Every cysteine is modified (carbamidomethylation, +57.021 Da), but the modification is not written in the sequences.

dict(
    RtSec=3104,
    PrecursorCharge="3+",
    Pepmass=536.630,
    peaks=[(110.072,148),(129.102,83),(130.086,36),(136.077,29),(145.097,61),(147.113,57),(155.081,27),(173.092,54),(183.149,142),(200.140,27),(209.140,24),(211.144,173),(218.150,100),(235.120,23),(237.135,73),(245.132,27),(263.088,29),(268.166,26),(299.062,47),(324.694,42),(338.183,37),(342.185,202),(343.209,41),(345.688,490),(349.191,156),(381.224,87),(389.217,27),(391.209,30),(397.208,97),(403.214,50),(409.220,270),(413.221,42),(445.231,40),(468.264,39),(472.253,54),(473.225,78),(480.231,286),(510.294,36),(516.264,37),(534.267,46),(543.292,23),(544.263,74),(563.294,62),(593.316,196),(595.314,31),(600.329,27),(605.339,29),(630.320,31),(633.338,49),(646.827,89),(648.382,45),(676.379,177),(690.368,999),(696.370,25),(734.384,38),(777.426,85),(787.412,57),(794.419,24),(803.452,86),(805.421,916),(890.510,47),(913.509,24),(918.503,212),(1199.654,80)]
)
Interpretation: ATVHPGLELPLMMAK
Confidence: 0.99
Intensity explained: 88% | Organism: Homo sapiens | Order not fixed by the main ion series: A1-T2, V3-H4, P5-G6
Ions assigned: 690.37 is y6 | 805.42 is b8 | 345.69 is y6^2 | 480.23 is y4 | 409.22 is b4 | 918.50 is b9 | 342.19 is internal PLM | 593.32 is y5 | 676.38 is b7 | 211.14 is internal LP | 349.19 is y3 | 110.07 is H immonium | 183.15 is internal LP-CO | 218.15 is y2 | 397.21 is internal PGLE | 381.22 is a4 | 803.45 is y7 | 777.43 is a8 | 129.10 is y1-H2O | 1199.65 is y11 | 473.23 is internal PLMM | 544.26 is internal PLMMA | 237.14 is internal VH | 563.29 is b6 | 145.10 is a2 | 787.41 is b8-H2O | 147.11 is y1 | 173.09 is b2 | 403.21 is b8^2 | 890.51 is a9 | 648.38 is a7 | 338.18 is internal TVH | 510.29 is internal PGLEL | 130.09 is y1-NH3 | 391.21 is b4-H2O | 263.09 is internal MM | 245.13 is internal LM | 600.33 is y11^2 | 155.08 is b2-H2O | 200.14 is y2-H2O | 268.17 is internal PGL | 209.14 is internal VH-CO | 543.29 is y10-NH3^2 | 235.12 is internal HP

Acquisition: Sampled organism(s): Homo sapiens. The spectra were recorded with HCD fragmentation.